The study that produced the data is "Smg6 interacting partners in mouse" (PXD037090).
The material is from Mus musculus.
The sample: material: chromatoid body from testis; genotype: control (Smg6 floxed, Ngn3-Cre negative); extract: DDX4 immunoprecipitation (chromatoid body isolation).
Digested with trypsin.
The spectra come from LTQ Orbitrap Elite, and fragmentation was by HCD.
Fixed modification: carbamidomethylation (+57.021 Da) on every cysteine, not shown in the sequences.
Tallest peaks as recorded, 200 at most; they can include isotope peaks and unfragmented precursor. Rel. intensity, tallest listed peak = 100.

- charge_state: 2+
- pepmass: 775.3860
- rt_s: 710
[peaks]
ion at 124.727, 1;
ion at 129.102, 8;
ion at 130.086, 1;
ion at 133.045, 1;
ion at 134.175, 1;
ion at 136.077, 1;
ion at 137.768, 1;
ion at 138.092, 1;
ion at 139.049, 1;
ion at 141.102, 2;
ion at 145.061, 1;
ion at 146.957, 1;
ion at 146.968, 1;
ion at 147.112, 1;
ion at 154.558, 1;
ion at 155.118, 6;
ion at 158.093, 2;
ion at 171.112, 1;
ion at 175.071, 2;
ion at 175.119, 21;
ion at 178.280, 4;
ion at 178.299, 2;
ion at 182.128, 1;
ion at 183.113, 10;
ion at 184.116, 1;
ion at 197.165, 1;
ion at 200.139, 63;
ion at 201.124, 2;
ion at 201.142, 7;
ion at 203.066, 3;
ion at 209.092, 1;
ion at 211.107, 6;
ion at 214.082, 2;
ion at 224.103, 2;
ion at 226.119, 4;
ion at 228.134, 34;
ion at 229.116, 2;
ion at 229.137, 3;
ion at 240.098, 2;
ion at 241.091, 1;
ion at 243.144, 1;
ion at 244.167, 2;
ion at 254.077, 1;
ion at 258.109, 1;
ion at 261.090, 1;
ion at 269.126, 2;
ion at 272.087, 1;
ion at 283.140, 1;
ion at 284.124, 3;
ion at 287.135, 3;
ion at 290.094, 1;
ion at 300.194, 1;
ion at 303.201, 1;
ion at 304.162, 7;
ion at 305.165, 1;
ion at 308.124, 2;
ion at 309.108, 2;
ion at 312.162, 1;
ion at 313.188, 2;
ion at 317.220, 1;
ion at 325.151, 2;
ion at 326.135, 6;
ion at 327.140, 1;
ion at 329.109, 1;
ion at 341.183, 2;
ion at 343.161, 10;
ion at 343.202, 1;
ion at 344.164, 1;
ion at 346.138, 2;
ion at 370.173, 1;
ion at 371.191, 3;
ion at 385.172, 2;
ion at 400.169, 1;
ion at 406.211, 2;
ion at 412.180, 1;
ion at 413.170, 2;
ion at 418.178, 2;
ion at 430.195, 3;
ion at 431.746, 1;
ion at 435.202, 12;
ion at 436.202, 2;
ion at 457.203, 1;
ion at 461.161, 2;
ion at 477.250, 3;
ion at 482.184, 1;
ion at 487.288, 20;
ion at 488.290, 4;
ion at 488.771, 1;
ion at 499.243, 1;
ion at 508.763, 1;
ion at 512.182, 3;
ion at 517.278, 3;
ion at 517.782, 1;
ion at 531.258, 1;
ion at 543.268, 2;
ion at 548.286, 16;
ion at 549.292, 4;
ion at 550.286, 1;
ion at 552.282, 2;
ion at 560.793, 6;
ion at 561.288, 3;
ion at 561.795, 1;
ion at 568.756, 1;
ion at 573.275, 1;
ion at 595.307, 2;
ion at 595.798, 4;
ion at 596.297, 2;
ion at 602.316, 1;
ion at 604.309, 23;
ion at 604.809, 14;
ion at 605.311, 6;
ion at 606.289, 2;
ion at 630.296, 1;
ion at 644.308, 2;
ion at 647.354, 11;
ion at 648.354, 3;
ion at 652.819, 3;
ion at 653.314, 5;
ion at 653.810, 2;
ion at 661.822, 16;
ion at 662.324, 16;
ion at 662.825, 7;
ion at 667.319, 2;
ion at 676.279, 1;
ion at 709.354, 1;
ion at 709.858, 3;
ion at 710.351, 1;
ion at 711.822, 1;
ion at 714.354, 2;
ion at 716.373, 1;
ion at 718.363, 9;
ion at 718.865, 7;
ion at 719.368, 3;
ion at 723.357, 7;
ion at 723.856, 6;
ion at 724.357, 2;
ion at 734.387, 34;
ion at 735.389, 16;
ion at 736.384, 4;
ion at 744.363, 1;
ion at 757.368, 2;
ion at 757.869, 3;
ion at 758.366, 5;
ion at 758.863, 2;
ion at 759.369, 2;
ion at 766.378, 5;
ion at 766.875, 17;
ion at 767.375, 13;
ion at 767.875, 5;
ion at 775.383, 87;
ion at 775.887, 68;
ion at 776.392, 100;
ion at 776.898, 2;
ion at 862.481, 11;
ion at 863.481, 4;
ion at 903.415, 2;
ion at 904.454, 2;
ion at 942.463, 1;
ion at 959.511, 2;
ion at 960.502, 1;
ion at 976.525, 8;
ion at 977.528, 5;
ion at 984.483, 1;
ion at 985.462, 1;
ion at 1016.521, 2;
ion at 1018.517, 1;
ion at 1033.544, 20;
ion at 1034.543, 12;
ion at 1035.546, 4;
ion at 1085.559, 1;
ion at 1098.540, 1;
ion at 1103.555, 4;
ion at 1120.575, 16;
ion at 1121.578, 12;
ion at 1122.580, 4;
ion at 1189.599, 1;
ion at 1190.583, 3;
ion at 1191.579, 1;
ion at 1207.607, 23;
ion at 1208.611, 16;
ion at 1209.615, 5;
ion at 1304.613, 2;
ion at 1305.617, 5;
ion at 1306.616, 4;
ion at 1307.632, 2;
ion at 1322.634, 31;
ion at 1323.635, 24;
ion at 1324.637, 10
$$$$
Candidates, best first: {"NLDSSGNKSVLMER": "99%"}
Modifications: none
Calculated mass: 1548.7566 Da
Mass error: +0.5 ppm
Protein: Scaffold attachment factor B1 (Safb, D3YXK2)
Position in protein: 47-60
Species: Mus musculus
Annotation:
145.061  internal-SG
158.093  y1-NH3
175.071  internal-SS
175.119  y1
200.139  a2
201.142  a2 isotope
203.066  internal-DS
211.107  b2-NH3
228.134  b2
229.137  b2 isotope
243.144  internal-NK
261.090  internal-ME
287.135  y2-NH3
300.194  internal-SVL
304.162  y2
305.165  y2 isotope
325.151  b3-H2O
326.135  b3-NH3
327.140  b3-NH3 isotope
343.161  b3
344.164  b3 isotope
346.138  internal-SSGN
412.180  b4-H2O
413.170  b4-NH3
418.178  y3-NH3
430.195  b4
431.746  y7 2+
435.202  y3
436.202  y3 isotope
488.771  y8 2+
508.763  y9-NH3 2+
517.278  y9 2+
517.782  y9 2+ isotope
531.258  y4-NH3
548.286  y4
549.292  y4 isotope
552.282  y10-NH3 2+
560.793  y10 2+
595.307  y11-H2O 2+
595.798  y11-NH3 2+
596.297  y11-NH3 2+ isotope
604.309  y11 2+
604.809  y11 2+ isotope
605.311  y11 2+ 2nd isotope
647.354  y5
648.354  y5 isotope
652.819  y12-H2O 2+
653.314  y12-NH3 2+
653.810  y12-NH3 2+ isotope
661.822  y12 2+
662.324  y12 2+ isotope
662.825  y12 2+ 2nd isotope
709.354  y13-H2O 2+
716.373  y6-H2O
718.363  y13 2+
718.865  y13 2+ isotope
719.368  y13 2+ 2nd isotope
734.387  y6
735.389  y6 isotope
766.378  precursor-H2O 2+
766.875  precursor-NH3 2+
767.375  precursor-NH3 2+ isotope
767.875  precursor-NH3 2+ 2nd isotope
775.383  precursor 2+
775.887  precursor 2+ isotope
776.392  precursor 2+ 2nd isotope
776.898  precursor 2+ 3rd isotope
862.481  y7
863.481  y7 isotope
903.415  b9
976.525  y8
977.528  y8 isotope
984.483  b10-H2O
985.462  b10-NH3
1016.521  y9-NH3
1033.544  y9
1034.543  y9 isotope
1035.546  y9 2nd isotope
1098.540  b11-NH3
1103.555  y10-NH3
1120.575  y10
1121.578  y10 isotope
1122.580  y10 2nd isotope
1189.599  y11-H2O
1190.583  y11-NH3
1191.579  y11-NH3 isotope
1207.607  y11
1208.611  y11 isotope
1209.615  y11 2nd isotope
1305.617  y12-NH3
1306.616  y12-NH3 isotope
1322.634  y12
1323.635  y12 isotope
1324.637  y12 2nd isotope